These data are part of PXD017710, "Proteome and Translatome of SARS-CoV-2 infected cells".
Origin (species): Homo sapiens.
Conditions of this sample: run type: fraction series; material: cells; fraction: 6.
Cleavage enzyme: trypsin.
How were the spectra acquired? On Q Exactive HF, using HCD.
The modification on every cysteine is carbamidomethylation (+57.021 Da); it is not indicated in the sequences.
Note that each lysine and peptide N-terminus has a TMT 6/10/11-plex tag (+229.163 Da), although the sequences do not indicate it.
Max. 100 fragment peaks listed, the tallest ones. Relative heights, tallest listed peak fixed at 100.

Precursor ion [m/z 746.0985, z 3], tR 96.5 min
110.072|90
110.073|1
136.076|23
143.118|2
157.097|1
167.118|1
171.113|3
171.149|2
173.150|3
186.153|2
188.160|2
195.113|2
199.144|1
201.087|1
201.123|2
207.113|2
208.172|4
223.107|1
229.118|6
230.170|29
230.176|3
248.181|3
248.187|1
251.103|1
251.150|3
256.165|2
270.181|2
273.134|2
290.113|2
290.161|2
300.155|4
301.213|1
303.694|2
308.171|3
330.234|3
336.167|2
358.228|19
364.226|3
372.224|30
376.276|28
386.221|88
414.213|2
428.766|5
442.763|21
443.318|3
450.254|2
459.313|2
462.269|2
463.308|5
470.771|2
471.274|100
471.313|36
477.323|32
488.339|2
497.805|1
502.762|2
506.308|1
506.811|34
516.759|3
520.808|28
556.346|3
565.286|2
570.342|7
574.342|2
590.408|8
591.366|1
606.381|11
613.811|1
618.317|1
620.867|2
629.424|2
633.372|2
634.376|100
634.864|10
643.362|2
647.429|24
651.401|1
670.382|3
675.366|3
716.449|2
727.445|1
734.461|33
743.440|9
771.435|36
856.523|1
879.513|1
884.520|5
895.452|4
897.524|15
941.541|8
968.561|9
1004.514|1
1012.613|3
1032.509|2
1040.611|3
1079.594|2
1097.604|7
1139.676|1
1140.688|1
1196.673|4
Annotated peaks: 110.072 imm. H | 136.076 imm. Y | 143.118 internal LG-CO | 157.097 internal GV | 171.113 internal LG | 171.149 internal VV-CO | 199.144 internal VV | 201.087 internal EA | 201.123 internal VE-CO | 223.107 internal YS-CO | 229.118 internal VE | 230.170 cleaved tag | 251.103 internal YS | 251.150 internal HL | 256.165 internal GVV | 270.181 internal LGV | 300.155 internal VEA | 308.171 internal HLG | 330.234 a1 | 358.228 b1 | 376.276 y1 | 386.221 b4^2 | 414.213 internal LYH | 442.763 b5^2 | 443.318 a2 | 459.313 y2-H2O | 462.269 b6-H2O^2 | 471.274 b6^2 | 471.313 b2 | 477.323 y2 | 520.808 b7^2 | 570.342 b8^2 | 590.408 y3 | 606.381 a3 | 629.424 y4-H2O | 634.376 b3 | 634.864 b9^2 | 647.429 y4 | 670.382 b10^2 | 716.449 y5-H2O | 734.461 y5 | 743.440 a4 | 771.435 b4 | 856.523 a5 | 879.513 y6-H2O | 884.520 b5 | 897.524 y6 | 941.541 b6 | 968.561 y7 | 1012.613 a7 | 1040.611 b7 | 1079.594 y8-H2O | 1097.604 y8 | 1139.676 b8 | 1140.688 b8 iso1 | 1196.673 y9
Interpretation: QLYHLGVVEAYSGLTK - 99%
PTMs: only the fixed ones
Calculated mass: 2235.2669 Da
Precursor error: +3.0 ppm
Matched intensity: 84%
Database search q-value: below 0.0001
Source protein: ATP-dependent RNA helicase A (DHX9, Q08211)
Residues: 249-264
Precursor neutral mass: 2235.274 Da